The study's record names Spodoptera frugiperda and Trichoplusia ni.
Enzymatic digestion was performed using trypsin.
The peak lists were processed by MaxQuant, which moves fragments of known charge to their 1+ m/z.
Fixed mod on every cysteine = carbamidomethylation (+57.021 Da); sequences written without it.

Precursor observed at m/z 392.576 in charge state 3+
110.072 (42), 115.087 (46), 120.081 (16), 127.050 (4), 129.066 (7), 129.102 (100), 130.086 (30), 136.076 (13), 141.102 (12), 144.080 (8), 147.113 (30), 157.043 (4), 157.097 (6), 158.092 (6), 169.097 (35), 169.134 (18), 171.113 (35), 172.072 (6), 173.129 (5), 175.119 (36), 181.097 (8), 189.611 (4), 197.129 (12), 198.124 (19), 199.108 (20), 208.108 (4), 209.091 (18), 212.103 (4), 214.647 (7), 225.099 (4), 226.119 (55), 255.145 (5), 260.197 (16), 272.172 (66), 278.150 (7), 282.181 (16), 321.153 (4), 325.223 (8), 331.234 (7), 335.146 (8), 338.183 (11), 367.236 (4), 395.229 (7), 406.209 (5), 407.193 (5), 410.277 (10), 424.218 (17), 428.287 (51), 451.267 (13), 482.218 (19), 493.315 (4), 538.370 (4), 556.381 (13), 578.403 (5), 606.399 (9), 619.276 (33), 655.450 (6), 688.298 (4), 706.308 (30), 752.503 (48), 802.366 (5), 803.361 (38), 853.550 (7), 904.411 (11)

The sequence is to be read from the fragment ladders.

The precursor sits at m/z 392.576 with charge 3+, so the neutral mass is 1174.706 Da.

Start at 19.018 (water plus a proton) and follow the y series from the C-terminus:
y1 147.113: +128.095 = K
y2 260.197: +113.084 = L/I
y3 331.234: +71.037 = A
y4 428.287: +97.053 = P
y5 556.381: +128.094 = K
y6 655.450: +99.069 = V
y7 752.503: +97.053 = P
y8 853.550: +101.047 = T
Beyond the last y ion, up to the whole peptide (MH+): 322.16 = an open gap

With a proton (1.007) as the starting point, the b ladder from the N-terminus reads:
b2 226.119: +225.112 = tentatively P + Q, order unknown
b4 424.218: +198.099 = tentatively P + T, order unknown

The complement of y 853.550 lies 97.05 from b 226.119: P

Partial sequence: [gap 225.112]PTPVKPALK. I and L are not distinguished.

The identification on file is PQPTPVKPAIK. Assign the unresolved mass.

225.112: PQ, 225.111 by calculation
Its calculated mass is 1174.707 Da, and the precursor gives 1174.706.

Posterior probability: 0.99
Fragment ions:
- y1-H2O, 129.102
- y1-NH3, 130.086
- y1, 147.113
- a2, 198.124
- b2-H2O, 208.108
- b2-NH3, 209.091
- y4 2+, 214.647
- b2, 226.119
- y2, 260.197
- PAI internal, 282.181
- PVK internal, 325.223
- y3, 331.234
- PTPV internal, 395.229
- b4-H2O, 406.209
- b4-NH3, 407.193
- y4-H2O, 410.277
- b4, 424.218
- y4, 428.287
- PVKPA internal, 493.315
- y5, 556.381
- PVKPAI internal, 606.399
- y6, 655.450
- y7, 752.503
- y8, 853.550